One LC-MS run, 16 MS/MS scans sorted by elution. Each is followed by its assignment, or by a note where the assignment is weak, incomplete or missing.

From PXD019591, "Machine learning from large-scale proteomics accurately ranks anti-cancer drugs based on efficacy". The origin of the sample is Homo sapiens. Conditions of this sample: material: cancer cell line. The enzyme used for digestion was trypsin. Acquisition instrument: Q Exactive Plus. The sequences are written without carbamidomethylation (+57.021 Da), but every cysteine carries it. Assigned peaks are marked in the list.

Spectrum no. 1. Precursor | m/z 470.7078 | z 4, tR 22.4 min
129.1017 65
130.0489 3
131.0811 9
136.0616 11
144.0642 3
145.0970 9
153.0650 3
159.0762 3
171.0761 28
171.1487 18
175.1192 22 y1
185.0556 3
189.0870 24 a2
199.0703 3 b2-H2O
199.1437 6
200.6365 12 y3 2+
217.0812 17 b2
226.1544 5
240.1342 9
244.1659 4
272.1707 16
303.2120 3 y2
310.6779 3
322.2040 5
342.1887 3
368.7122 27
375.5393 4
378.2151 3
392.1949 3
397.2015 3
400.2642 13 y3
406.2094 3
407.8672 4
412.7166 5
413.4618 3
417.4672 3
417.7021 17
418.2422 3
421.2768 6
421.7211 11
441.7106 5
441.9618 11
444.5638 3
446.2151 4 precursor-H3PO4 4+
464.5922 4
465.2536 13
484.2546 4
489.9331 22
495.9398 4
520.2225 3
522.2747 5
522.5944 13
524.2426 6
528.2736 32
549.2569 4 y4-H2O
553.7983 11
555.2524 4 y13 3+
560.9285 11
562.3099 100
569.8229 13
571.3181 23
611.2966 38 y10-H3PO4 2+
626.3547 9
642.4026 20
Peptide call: TDSEKPFRGS[+79.9663]QS[+79.9663]PKR
Certainty: 0.80
Competing matches: TDS[+79.9663]EKPFRGSQS[+79.9663]PKR (0.05)
The peaks do not settle the modification site.
Neutral mass: 1878.802 Da

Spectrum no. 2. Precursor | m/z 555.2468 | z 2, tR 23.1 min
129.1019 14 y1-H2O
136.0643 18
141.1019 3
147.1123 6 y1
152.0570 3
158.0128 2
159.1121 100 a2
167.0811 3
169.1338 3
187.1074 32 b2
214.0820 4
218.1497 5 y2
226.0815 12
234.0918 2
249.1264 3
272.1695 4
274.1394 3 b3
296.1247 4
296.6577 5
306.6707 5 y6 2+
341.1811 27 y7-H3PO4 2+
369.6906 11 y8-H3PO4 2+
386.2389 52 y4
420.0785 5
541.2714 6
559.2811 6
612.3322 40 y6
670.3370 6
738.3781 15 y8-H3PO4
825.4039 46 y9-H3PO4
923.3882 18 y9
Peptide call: SVSGS[+79.9663]PEPAAK
Certainty: 0.99
Competing matches: n/a
Molecular formula: C43H73N12O20P; Calculated monoisotopic mass: 1108.4802 Da; Precursor mass error: -1.0 ppm; Neutral mass: 1108.479 Da

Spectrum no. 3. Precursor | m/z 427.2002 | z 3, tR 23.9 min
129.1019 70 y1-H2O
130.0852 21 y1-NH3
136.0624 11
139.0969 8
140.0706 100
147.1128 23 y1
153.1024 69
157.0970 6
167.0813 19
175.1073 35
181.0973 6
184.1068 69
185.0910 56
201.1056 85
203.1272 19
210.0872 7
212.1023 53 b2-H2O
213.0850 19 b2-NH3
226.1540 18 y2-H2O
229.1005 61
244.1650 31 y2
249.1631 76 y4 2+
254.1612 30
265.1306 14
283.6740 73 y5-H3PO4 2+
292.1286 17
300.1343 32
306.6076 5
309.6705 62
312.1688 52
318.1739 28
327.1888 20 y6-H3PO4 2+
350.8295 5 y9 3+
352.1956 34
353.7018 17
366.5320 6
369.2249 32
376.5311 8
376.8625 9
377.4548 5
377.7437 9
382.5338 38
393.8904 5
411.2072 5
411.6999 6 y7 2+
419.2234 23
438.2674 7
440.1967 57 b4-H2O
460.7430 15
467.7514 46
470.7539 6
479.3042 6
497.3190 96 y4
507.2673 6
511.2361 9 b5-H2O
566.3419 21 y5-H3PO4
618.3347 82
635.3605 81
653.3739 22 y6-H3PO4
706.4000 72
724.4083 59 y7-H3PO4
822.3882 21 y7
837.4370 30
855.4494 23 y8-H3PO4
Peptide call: QTPMASS[+79.9663]PRPK
Certainty: 0.99
Competing matches: n/a
Molecular formula: C50H87N16O19PS; Calculated monoisotopic mass: 1278.5792 Da; Precursor mass error: -0.3 ppm; Neutral mass: 1278.579 Da

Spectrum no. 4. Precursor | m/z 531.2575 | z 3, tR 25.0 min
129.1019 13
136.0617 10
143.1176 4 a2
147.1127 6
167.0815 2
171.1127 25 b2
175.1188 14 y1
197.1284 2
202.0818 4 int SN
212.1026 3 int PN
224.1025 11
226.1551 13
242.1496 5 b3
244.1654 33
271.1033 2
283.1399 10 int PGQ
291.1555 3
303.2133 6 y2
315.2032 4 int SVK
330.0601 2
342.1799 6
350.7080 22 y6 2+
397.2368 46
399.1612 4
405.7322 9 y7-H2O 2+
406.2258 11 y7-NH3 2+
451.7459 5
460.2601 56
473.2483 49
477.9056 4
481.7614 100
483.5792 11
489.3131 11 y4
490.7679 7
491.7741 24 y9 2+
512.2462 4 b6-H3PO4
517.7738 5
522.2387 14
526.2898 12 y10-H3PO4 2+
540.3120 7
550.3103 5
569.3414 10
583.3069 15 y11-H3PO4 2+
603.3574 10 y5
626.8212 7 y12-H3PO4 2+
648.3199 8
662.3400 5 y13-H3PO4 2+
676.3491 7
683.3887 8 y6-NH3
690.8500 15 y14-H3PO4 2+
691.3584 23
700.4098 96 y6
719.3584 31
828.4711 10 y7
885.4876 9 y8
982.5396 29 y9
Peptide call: LGASNS[+79.9663]PGQPNSVKR
Certainty: 0.99
Competing matches: n/a
Molecular formula: C62H107N22O25P; Calculated monoisotopic mass: 1590.7515 Da; Precursor mass error: -0.5 ppm; Neutral mass: 1590.751 Da

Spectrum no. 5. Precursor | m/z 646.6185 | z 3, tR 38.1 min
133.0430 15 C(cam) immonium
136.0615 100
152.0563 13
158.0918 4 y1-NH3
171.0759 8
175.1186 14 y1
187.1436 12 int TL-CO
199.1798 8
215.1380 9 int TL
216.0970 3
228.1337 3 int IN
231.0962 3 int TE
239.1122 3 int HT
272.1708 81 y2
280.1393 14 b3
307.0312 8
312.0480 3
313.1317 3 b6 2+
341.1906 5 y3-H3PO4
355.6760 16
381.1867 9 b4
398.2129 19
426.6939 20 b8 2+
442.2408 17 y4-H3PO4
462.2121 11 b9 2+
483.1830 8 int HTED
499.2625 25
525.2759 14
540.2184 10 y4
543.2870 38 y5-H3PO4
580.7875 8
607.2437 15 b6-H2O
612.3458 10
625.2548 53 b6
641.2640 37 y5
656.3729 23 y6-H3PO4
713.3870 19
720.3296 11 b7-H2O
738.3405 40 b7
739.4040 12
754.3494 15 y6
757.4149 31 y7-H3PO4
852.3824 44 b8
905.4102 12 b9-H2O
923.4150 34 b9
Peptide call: AAHTEDINACTLTTS[+79.9663]PR
Certainty: 0.98
Competing matches: n/a
Molecular formula: C75H125N24O32PS; Calculated monoisotopic mass: 1936.8350 Da; Precursor mass error: -0.7 ppm; Neutral mass: 1936.834 Da

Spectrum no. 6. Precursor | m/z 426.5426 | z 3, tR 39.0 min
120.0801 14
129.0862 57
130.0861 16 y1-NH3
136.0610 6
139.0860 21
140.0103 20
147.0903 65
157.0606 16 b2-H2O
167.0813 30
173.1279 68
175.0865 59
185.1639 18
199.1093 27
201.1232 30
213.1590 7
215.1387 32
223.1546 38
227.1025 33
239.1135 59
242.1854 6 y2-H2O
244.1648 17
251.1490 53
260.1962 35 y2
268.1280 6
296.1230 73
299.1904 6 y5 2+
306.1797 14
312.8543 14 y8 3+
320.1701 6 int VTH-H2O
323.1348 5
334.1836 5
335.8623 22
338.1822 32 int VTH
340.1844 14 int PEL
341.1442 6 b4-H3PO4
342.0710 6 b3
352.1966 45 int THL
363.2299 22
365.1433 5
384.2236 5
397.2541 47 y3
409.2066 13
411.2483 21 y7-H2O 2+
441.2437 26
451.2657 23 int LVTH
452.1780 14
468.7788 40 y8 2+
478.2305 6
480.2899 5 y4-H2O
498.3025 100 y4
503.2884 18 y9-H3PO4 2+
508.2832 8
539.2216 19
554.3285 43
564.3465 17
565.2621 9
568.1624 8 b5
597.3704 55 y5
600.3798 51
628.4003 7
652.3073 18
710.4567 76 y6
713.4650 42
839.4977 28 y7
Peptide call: SSS[+79.9663]PELVTHLK
Certainty: 0.85
Competing matches: SS[+79.9663]SPELVTHLK (0.05); S[+79.9663]SSPELVTHLK (0.05)
The peaks do not settle the modification site.
Molecular formula: C52H89N14O21P; Calculated monoisotopic mass: 1276.6064 Da; Precursor mass error: -0.4 ppm; Neutral mass: 1276.606 Da

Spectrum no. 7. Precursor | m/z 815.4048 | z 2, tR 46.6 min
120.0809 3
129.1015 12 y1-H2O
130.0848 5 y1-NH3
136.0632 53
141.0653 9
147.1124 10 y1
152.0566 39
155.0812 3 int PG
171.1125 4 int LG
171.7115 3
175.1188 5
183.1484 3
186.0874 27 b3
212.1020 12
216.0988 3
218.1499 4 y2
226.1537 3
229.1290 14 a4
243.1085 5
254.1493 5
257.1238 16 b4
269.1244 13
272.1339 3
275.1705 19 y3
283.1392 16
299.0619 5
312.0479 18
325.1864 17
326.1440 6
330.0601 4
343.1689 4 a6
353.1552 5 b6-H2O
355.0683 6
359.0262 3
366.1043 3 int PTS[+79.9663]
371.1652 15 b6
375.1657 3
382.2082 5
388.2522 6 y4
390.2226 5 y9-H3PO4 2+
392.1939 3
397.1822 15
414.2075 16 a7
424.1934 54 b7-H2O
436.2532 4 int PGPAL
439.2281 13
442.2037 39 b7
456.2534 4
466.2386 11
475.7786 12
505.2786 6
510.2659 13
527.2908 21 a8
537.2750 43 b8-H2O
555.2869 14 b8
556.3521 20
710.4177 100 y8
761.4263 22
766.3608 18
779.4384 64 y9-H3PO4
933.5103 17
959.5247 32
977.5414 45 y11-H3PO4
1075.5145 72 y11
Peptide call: GGAAGGALPTS[+79.9663]PGPALGAK
Certainty: 0.99
Competing matches: n/a
Molecular formula: C67H113N20O25P; Calculated monoisotopic mass: 1628.7923 Da; Precursor mass error: +1.7 ppm; Neutral mass: 1628.795 Da

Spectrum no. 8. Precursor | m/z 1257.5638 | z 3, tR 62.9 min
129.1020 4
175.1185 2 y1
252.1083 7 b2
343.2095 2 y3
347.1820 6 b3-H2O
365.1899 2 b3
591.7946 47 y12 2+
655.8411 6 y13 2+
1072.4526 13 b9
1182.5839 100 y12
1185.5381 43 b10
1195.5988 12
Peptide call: HNLFEDNMALPSES[+79.9663]VS[+79.9663]SLTDLKPPTGSNQASPAR
Certainty: 0.05
Competing matches: HNLFEDNMALPSES[+79.9663]VSS[+79.9663]LTDLKPPTGSNQASPAR (0.05); HNLFEDNMALPS[+79.9663]ES[+79.9663]VSSLTDLKPPTGSNQASPAR (0.05); HNLFEDNMALPS[+79.9663]ESVS[+79.9663]SLTDLKPPTGSNQASPAR (0.05)
The peaks do not settle the modification site.
Neutral mass: 3769.670 Da

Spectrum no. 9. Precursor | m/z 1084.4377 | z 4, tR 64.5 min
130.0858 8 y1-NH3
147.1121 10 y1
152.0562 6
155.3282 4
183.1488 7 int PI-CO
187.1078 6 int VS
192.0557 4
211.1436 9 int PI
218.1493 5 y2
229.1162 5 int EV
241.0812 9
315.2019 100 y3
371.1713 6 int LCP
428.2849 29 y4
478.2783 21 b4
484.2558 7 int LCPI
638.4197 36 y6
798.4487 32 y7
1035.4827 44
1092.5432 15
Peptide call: HQIVTMS[+79.9663]NDVSEEES[+79.9663]EEEEEDSDEEEVELCPILPAK
Certainty: 0.10
Competing matches: HQIVTMS[+79.9663]NDVSEEESEEEEEDS[+79.9663]DEEEVELCPILPAK (0.10); HQIVTMS[+79.9663]NDVS[+79.9663]EEESEEEEEDSDEEEVELCPILPAK (0.10); HQIVTMSNDVS[+79.9663]EEES[+79.9663]EEEEEDSDEEEVELCPILPAK (0.05)
The peaks do not settle the modification site.
Neutral mass: 4333.722 Da

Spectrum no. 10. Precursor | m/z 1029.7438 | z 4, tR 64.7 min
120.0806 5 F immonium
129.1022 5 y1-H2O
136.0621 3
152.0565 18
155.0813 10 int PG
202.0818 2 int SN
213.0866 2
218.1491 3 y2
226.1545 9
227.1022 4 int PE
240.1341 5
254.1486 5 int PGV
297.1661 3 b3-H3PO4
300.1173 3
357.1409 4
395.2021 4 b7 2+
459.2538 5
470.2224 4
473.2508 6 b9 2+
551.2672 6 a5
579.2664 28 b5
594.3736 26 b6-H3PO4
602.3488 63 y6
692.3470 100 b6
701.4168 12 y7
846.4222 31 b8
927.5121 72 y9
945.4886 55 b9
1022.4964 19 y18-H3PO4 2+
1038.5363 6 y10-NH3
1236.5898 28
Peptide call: RAS[+79.9663]AILPGVLGSETLSNEVFQES[+79.9663]EEEKQPEVPSSLAK
Certainty: 0.50
Competing matches: RAS[+79.9663]AILPGVLGSETLS[+79.9663]NEVFQESEEEKQPEVPSSLAK (0.15); RAS[+79.9663]AILPGVLGS[+79.9663]ETLSNEVFQESEEEKQPEVPSSLAK (0.15); RAS[+79.9663]AILPGVLGSET[+79.9663]LSNEVFQESEEEKQPEVPSSLAK (0.10)
The peaks do not settle the modification site.
Neutral mass: 4114.946 Da

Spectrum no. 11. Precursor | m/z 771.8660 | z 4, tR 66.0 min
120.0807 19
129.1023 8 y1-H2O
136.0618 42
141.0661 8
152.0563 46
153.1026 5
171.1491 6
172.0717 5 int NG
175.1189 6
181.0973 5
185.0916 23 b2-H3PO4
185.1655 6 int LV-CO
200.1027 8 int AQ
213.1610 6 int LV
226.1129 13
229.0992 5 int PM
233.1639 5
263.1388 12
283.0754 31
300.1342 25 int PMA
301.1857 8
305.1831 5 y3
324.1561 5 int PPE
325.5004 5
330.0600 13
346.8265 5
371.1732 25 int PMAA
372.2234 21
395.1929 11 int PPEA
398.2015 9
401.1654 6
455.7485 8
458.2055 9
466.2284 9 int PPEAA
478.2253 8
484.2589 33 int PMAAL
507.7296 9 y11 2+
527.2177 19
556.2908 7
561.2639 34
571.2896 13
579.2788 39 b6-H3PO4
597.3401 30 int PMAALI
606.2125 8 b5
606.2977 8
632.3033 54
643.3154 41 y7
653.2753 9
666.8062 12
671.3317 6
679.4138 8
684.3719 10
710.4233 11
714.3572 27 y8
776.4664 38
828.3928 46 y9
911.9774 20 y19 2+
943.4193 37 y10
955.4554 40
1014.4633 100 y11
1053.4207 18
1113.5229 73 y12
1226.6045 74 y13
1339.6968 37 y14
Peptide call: TT[+79.9663]PPEAAQNGQSPMAALILVADNAGGSHASK
Certainty: 0.55
Competing matches: TTPPEAAQNGQS[+79.9663]PMAALILVADNAGGSHASK (0.30); T[+79.9663]TPPEAAQNGQSPMAALILVADNAGGSHASK (0.05)
The peaks do not settle the modification site.
Neutral mass: 3083.435 Da

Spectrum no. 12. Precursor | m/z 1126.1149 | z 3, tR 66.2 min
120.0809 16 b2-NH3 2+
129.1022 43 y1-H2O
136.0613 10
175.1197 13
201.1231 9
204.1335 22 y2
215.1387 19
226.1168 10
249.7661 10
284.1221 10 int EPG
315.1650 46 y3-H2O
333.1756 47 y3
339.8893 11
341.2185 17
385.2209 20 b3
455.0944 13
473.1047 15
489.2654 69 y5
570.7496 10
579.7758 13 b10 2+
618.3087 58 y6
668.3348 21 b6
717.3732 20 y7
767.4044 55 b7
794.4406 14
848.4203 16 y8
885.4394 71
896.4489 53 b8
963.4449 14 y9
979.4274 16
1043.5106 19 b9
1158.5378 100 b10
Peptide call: VREPGEVEFDIEEDY[+79.9663]TT[+79.9663]DEDMVEGVEGK
Certainty: 0.30
Competing matches: VREPGEVEFDIEEDY[+79.9663]T[+79.9663]TDEDMVEGVEGK (0.30); VREPGEVEFDIEEDYT[+79.9663]T[+79.9663]DEDMVEGVEGK (0.30)
The peaks do not settle the modification site.
Neutral mass: 3375.323 Da

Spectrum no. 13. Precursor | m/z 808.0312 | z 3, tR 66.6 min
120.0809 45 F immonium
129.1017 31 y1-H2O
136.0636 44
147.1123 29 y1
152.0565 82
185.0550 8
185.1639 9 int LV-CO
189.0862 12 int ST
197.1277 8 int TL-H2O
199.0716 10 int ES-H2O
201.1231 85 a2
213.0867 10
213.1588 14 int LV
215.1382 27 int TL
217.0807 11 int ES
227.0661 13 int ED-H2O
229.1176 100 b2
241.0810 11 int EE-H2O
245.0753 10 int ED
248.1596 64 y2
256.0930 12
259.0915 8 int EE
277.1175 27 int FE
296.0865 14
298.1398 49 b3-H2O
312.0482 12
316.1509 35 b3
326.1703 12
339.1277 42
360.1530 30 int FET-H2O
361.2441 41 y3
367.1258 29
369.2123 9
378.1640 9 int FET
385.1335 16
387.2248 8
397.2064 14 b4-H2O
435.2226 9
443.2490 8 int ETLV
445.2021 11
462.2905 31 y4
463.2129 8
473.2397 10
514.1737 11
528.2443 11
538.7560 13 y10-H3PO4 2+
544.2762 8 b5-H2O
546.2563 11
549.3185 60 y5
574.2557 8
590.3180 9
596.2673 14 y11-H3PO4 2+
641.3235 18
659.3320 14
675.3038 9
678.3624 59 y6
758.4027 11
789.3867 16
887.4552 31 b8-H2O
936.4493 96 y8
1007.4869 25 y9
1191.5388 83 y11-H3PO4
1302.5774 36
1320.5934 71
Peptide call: VESVFETLVEDS[+79.9663]AEEESTLTK
Certainty: 0.99
Competing matches: n/a
Molecular formula: C100H161N22O45P; Calculated monoisotopic mass: 2421.0724 Da; Precursor mass error: -0.3 ppm; Neutral mass: 2421.072 Da

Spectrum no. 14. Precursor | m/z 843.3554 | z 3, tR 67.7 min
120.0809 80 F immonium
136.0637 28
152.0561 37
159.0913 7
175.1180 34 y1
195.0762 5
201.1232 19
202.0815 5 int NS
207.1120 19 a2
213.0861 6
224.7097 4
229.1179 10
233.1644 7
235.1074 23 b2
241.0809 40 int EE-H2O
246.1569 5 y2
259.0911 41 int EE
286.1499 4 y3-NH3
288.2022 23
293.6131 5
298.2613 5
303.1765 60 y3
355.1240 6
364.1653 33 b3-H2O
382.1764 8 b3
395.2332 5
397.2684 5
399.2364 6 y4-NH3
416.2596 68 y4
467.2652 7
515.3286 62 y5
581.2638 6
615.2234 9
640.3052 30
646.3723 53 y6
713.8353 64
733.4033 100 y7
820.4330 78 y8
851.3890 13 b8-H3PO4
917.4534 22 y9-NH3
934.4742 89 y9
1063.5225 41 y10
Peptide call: FSFLAS[+79.9663]DTEEEEENSSMVLGAR
Certainty: 0.70
Competing matches: FSFLASDT[+79.9663]EEEEENSSMVLGAR (0.25)
The peaks do not settle the modification site.
Neutral mass: 2527.044 Da

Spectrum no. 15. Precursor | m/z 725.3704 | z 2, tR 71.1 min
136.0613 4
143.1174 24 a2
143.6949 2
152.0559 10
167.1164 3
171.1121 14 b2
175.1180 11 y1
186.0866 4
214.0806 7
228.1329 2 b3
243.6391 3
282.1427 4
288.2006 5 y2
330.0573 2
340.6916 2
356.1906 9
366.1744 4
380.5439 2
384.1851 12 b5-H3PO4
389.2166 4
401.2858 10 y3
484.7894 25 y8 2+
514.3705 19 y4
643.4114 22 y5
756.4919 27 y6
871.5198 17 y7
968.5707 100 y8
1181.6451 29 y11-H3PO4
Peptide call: GLGSS[+79.9663]PDLELLLR
Certainty: 0.80
Competing matches: GLGS[+79.9663]SPDLELLLR (0.20)
The peaks do not settle the modification site.
Neutral mass: 1448.726 Da

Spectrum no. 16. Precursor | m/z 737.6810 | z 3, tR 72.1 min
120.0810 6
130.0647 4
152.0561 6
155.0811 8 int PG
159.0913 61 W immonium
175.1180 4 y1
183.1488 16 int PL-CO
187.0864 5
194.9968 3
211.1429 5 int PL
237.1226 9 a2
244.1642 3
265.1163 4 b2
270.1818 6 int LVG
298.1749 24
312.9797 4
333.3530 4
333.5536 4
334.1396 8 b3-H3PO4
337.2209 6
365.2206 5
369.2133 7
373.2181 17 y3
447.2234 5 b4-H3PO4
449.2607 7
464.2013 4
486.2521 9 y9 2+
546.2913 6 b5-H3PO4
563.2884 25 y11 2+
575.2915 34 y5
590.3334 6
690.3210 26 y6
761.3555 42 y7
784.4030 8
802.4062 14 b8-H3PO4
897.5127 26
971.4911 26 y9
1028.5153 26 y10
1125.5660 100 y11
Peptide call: TYS[+79.9663]LVGQAWPGPLADMAPTR
Certainty: 0.95
Competing matches: n/a
Molecular formula: C96H148N25O31PS; Calculated monoisotopic mass: 2210.0231 Da; Precursor mass error: -0.9 ppm; Neutral mass: 2210.021 Da